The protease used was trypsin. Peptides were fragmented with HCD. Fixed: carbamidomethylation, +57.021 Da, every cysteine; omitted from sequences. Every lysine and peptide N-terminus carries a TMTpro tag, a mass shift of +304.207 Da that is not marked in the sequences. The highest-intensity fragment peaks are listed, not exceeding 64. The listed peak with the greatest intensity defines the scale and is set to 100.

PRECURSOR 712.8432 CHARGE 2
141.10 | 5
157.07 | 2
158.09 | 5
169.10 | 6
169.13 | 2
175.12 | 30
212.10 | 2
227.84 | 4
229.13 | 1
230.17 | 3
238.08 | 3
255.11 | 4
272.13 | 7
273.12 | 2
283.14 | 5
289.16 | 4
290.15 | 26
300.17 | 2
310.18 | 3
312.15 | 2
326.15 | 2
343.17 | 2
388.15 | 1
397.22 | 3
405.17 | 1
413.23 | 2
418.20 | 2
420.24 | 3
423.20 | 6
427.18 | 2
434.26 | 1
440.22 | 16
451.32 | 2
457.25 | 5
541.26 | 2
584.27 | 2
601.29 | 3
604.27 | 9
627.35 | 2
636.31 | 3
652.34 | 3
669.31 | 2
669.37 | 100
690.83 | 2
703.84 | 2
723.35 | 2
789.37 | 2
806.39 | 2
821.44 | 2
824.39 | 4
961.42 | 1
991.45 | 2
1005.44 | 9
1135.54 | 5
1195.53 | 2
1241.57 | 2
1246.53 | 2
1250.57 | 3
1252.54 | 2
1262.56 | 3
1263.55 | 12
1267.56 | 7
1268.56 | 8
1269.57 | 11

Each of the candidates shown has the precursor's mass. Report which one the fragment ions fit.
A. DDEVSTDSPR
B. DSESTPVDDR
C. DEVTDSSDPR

B

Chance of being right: 99%
Explained peaks:
- y1+, 175.12
- y2+, 290.15
- y9+, 1005.44
- y2-H2O+, 272.13
- y1-NH3+, 158.09
- b8+, 1135.54
- b5+, 824.39
- y5+, 601.29
- b9+, 1250.57
- b3+, 636.31
- b1+, 420.24
- y2-NH3+, 273.12
- b4+, 723.35
- b5-H2O+, 806.39
- y7+, 789.37
- y5-NH3+, 584.27
- internal-PVD, 312.15
- internal-PVDD, 427.18
- precursor-H2O++, 703.84
- y3+, 405.17
- y3-NH3+, 388.15